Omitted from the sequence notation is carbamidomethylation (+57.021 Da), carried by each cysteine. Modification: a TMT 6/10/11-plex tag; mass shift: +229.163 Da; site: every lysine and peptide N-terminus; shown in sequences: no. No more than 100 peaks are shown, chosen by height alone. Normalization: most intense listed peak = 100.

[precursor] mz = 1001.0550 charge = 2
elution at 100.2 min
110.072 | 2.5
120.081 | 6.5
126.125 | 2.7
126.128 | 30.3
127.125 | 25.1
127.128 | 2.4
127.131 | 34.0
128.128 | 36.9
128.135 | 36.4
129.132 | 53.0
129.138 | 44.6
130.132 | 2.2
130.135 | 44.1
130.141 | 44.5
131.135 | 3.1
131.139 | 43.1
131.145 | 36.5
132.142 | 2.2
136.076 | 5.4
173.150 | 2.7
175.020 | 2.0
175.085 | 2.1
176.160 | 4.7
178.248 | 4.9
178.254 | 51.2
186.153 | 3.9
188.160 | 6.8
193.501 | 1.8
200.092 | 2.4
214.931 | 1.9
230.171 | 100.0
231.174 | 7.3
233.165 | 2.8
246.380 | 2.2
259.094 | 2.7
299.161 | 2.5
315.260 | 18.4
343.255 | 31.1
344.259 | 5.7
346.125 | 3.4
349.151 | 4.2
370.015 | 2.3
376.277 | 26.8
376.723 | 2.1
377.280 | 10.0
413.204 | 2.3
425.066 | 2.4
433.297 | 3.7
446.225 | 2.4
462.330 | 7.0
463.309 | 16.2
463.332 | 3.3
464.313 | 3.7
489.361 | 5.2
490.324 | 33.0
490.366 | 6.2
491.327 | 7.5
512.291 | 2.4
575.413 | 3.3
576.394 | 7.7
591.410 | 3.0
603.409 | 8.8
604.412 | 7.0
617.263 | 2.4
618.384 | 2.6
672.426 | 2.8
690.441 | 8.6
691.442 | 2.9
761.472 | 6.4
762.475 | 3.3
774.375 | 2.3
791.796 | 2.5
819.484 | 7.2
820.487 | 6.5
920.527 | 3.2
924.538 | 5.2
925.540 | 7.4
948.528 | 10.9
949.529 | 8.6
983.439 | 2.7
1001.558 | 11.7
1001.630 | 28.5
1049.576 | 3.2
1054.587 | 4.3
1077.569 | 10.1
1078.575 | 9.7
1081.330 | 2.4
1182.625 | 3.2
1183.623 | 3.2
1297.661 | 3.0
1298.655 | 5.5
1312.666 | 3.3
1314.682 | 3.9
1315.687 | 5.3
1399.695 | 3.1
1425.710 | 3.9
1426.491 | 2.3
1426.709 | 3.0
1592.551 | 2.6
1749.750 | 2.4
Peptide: LFLSEEEYGQISK [99%]
Modifications: only the fixed ones
Chemical formula: C86[13C]8H147N17[15N]2O28
Precursor error: +4.1 ppm
Matched intensity: 80%
Backbone bonds with an ion: 12 of 12
Protein match: S-adenosyl-L-methionine-dependent methyltransferase (Dhaf_1131, B8FZW7)
Position in protein: 34-46
Observed mass: 2000.095 Da
Order taken from the database: none
Interpreted peaks: y1 = 376.277 | y2 = 463.309 | y3 = 576.394 | y5 = 761.472 | y6 = 924.538 | y8 = 1182.625 | b1 = 343.255 | b2 = 490.324 | b3 = 603.409 | b4 = 690.441 | b5 = 819.484 | b6 = 948.528 | b7 = 1077.569 | b9 = 1297.661 | b10 = 1425.710 | b4-H2O = 672.426 | a1 = 315.260 | a2 = 462.330 | a3 = 575.413 | a6 = 920.527 | a7 = 1049.576 | internal EE = 259.094 | internal SEE = 346.125 | internal YGQ = 349.151 | F immonium = 120.081 | Y immonium = 136.076 | tag ion = 230.171 | tag reporter = 126.125 | tag reporter = 126.128 | tag reporter = 127.125 | tag reporter = 127.128 | tag reporter = 127.131 | tag reporter = 128.128 | tag reporter = 128.135 | tag reporter = 129.132 | tag reporter = 129.138 | tag reporter = 130.132 | tag reporter = 130.135 | tag reporter = 130.141 | tag reporter = 131.135 | tag reporter = 131.139 | tag reporter = 131.145 | tag reporter isotope = 132.142 | tag ion isotope = 231.174 | b1 isotope = 344.259 | y1 isotope = 377.280 | a2 isotope = 463.332 | y2 isotope = 464.313 | b2 isotope = 491.327 | b3 isotope = 604.412 | b4 isotope = 691.442 | y5 isotope = 762.475 | b5 isotope = 820.487 | b6 isotope = 949.529 | b7 isotope = 1078.575 | y8 isotope = 1183.623 | b10 isotope = 1426.709

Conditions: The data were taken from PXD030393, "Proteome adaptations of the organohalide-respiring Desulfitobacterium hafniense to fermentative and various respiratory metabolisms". The sample was taken from Desulfitobacterium hafniense DCB-2. Experimental condition: strain: DCB-2; material: cells; extract: OFF-Gel peptide fraction; fraction: 01. Cleavage enzyme: trypsin. Instrument: Orbitrap Fusion Lumos, HCD.